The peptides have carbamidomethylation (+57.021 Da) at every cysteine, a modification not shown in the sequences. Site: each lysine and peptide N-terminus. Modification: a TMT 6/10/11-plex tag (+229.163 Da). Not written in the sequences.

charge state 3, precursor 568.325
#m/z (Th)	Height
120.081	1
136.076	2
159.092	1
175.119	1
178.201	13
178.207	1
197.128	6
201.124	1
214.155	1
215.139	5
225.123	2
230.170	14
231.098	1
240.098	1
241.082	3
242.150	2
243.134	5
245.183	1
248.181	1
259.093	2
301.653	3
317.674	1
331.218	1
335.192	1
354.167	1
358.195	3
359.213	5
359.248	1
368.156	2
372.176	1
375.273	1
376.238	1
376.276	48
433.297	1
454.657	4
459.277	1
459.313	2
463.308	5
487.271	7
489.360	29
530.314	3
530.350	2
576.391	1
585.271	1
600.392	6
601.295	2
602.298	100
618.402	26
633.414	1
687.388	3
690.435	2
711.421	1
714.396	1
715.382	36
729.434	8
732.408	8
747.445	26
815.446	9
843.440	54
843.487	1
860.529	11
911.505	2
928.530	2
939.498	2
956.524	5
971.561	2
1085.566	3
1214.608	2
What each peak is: y1 +K at 376.28; y2 +L at 489.36; y2 2+ at 245.18; y3 +E at 618.40; y4 +E at 747.45; y5 +L at 860.53; b1 +E at 359.21; b2 +Q at 487.27; b3 +D at 602.30; b4 +L at 715.38; b5 +Q at 843.44; b6 +L at 956.52; b7 +E at 1085.57; b8 +E at 1214.61; y1-NH3 at 359.25; y3-H2O at 600.39; y4-H2O at 729.43; y6-NH3 at 971.56; b3-NH3 at 585.27; b6-NH3 at 939.50; a1 at 331.22; a2 at 459.28; a4 at 687.39; a5 at 815.45; a6 at 928.53; internal LQ-CO at 214.16; internal LE-CO at 215.14; internal LE-H2O at 225.12; internal EE-CO at 231.10; internal EE-H2O at 241.08; internal LQ at 242.15; internal LE at 243.13; internal EE at 259.09; internal LEE-H2O at 354.17; internal LEE at 372.18; tag ion at 230.17
Candidate: EQDLQLEELK (confidence 0.99)
Formula: C69[13C]8H129N15[15N]2O25 | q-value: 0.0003 | Protein: General vesicular transport factor p115 (Uso1, Q9Z1Z0) | Residues: 661-670 | Protein's organism: Mus musculus | Observed mass: 1701.953 Da | Order not fixed by the main ion series: none

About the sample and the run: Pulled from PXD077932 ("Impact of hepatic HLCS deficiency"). The specimen is from Mus musculus. Cleaved with trypsin. Fragmentation: HCD; instrument: Orbitrap Fusion Lumos.